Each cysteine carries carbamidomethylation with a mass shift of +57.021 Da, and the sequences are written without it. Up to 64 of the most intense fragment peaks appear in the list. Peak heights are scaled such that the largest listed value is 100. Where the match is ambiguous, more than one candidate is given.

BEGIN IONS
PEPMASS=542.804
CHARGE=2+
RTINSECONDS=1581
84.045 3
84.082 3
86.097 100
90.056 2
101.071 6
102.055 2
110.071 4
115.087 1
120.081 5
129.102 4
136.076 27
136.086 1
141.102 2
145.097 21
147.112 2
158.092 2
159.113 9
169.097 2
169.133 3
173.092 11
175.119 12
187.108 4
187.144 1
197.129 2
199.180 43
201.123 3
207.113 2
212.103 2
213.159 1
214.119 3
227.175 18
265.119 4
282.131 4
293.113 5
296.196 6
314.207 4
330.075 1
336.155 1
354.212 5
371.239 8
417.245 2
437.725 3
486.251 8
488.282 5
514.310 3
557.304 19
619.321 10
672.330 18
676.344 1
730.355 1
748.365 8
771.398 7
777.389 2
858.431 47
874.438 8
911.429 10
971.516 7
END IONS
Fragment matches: y1 +R = 175.12, y3 +PV = 371.24, y5 +GE = 557.30, y6 +D = 672.33, y7 +V = 771.40, y8 +S = 858.43, y9 +L = 971.52, b2 +IL = 227.18, b3 +S = 314.21, y1-17 = 158.09, y3-17 = 354.21, b3-18 = 296.20, a2 = 199.18, int. SV-28 = 159.11, int. SV-18 = 169.10, int. PV-28 = 169.13, int. SV = 187.11, int. PV = 197.13, int. LS = 201.12, immonium E-18 = 84.05, immonium L/I = 86.10, immonium E = 102.06
Match: ILSVDGEPVR
Reliability: 0.99
Modifications: none
Theoretical neutral mass: 1083.5924 Da
Matched intensity: 65%
Backbone bonds with an ion: 7 of 9
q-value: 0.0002
Source protein: Peptidase, M50A (S2P protease) subfamily (MXAN_2557, Q1D997)
Taxon: Myxococcus xanthus
Measured neutral mass: 1083.593 Da
Likely interfering peptide: TAYEMALER, charge 2, m/z 542.26; its peaks: b2 = 173.09, b3 = 336.16, y3 = 417.25, y4 = 488.28, y5 = 619.32, y6 = 748.37, y7 = 911.43

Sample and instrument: Species sampled: Myxococcus xanthus DK 1622. Sample details: strain: DK1622 derivative. Protease: trypsin. Which instrument? Q Exactive.